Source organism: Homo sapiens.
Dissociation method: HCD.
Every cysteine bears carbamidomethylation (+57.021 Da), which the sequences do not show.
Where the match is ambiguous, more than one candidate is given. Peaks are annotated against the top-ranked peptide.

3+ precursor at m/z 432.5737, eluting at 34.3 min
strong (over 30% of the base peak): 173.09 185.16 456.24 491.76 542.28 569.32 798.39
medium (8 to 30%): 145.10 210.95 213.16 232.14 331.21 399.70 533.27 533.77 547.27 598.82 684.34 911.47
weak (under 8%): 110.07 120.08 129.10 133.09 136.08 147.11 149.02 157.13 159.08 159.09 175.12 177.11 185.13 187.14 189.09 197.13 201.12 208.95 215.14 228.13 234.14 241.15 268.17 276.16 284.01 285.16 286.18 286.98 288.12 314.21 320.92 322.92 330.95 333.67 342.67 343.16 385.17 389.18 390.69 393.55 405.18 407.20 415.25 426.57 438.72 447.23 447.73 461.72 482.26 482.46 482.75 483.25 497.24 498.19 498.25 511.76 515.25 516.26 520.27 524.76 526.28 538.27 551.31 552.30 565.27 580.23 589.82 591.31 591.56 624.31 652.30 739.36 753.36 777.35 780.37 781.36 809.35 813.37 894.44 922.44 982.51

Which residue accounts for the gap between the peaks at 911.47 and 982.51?
The match is alanine (A): gap 71.04, residue mass 71.04.

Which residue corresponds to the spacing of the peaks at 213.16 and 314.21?
Spacing 101.05 -> threonine (T), residue mass 101.05.

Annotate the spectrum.
imm H (110.07), internal-TA-28 (145.10), internal-AL-28 (157.13), internal-TA (173.09), y1 (175.12), internal-AL (185.13), a2 (185.16), internal-IT-28 (187.14), internal-IT-18 (197.13), internal-TV (201.12), b2 (213.16), internal-IT (215.14), internal-LN (228.13), y2 (232.14), internal-ITA-18 (268.17), y5-18^2 (276.16), y5^2 (285.16), internal-ITA (286.18), b3 (314.21), y3 (331.21), y6-18^2 (333.67), y6^2 (342.67), y7-18^2 (390.69), y7^2 (399.70), p-18^3 (426.57), y8-18^2 (447.23), y8-17^2 (447.73), y8^2 (456.24), y9-18^2 (482.75), y9^2 (491.76), y10-18^2 (533.27), y10-17^2 (533.77), y10^2 (542.28), y5-18 (551.31), b11-18^2 (552.30), y5 (569.32), y11-18^2 (589.82), y11^2 (598.82), y6 (684.34), y7-18 (780.37), y7-17 (781.36), y7 (798.39), y8-17 (894.44), y8 (911.47), y9 (982.51)

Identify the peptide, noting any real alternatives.
VITALNN[+0.9840]HTVGR [99%]